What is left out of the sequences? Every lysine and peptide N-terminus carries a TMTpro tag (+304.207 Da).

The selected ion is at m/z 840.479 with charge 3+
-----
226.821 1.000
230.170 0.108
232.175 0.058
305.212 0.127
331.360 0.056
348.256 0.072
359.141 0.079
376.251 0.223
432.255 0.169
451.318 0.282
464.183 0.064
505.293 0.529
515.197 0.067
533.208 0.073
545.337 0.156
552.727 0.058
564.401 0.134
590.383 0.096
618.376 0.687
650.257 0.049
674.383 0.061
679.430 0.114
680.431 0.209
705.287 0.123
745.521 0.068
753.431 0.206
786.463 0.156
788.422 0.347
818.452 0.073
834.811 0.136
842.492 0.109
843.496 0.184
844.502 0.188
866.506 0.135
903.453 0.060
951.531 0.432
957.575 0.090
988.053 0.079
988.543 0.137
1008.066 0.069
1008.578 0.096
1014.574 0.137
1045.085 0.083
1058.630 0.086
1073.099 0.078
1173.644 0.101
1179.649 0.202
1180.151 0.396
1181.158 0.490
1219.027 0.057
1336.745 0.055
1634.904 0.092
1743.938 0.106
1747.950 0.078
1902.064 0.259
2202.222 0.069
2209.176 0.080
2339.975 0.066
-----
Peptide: AEIPAVEGLKDNELTVGR [secure]
Chemical formula: C98[13C]14H189N25[15N]4O35
Bonds covered: 11 of 17
Neutral mass: 2518.415 Da
Stretches of unproven order: P4-A5, G8-K10, T15-R18
Annotated peaks:
tag ion	305.212
a1	348.256
b1	376.251
y4	432.255
b2	505.293
y5	545.337
a3	590.383
b3	618.376
y6	674.383
y11^2	753.431
b5	786.463
y7	788.422
precursor-NH3^3	834.811
b11^2	866.506
y8	903.453
y15^2	951.531
b13^2	988.053
y16^2	1008.066
b7	1014.574
y12	1634.904
y15	1902.064

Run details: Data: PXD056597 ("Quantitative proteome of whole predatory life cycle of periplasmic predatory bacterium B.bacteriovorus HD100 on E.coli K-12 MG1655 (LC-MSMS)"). The sample originates from Bdellovibrio bacteriovorus HD100. Sample details: strain: HD100 and K-12 MG1655; material: cell pellet; genotype: wild type; medium: Ca/HEPES buffer. The protease here was trypsin. The mass spectrometer used for acquisition was Orbitrap Fusion Lumos.